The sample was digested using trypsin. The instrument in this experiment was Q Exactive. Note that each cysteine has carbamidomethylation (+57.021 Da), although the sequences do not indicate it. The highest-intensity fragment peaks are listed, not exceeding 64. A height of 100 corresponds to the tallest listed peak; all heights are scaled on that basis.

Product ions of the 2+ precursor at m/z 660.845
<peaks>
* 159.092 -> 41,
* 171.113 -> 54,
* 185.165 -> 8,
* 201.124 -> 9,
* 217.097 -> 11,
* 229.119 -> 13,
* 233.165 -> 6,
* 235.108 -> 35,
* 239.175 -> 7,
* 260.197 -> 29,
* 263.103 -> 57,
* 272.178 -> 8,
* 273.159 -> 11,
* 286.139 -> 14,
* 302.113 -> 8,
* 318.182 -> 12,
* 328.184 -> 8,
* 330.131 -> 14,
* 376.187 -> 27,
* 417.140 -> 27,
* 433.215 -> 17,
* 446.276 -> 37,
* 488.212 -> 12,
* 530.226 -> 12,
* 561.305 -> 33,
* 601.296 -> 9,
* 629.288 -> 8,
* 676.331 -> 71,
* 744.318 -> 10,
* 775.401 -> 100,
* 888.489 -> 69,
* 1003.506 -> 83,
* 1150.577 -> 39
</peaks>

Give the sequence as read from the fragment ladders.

Neutral precursor mass: 1319.675 Da, from m/z 660.845 at charge 2+.

y ladder, read from the C-terminal end, beginning with water plus a proton (19.018):
y2 260.197: +241.179 = maybe K + L/I; order not shown
y3 446.276: +186.079 = W
y4 561.305: +115.029 = D
y5 676.331: +115.026 = D
y6 775.401: +99.070 = V
y7 888.489: +113.088 = L/I
y8 1003.506: +115.017 = D
y9 1150.577: +147.071 = F
Step from the final y ion to the whole peptide (MH+): 170.11 = maybe A + V, or G + L/I; order not shown

Take a proton (1.007) as the start and read the b series from the N-terminus:
b2 171.113: +170.106 = maybe A + V, or G + L/I; order not shown
b3 318.182: +147.069 = F
b4 433.215: +115.033 = D

So far the sequence reads [gap 170.106]FDLVDDW[gap 241.179], with masses in place of the unread parts. L = Leu or Ile.

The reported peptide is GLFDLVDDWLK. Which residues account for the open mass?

Gap 170.106 -> GL (170.106)
Gap 241.179 -> LK (241.179)
Whole peptide: calculated 1319.676 Da, measured 1319.675.

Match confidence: 99%
Annotated peaks:
159.09 → immonium W
171.11 → b2
201.12 → DL-CO internal
229.12 → DL internal
235.11 → FD-CO internal
260.20 → y2
263.10 → FD internal
302.11 → DW internal
318.18 → b3
330.13 → VDD internal
376.19 → LFD internal
417.14 → DDW internal
433.22 → b4
446.28 → y3
530.23 → DDWL internal
561.31 → y4
676.33 → y5
775.40 → y6
888.49 → y7
1003.51 → y8
1150.58 → y9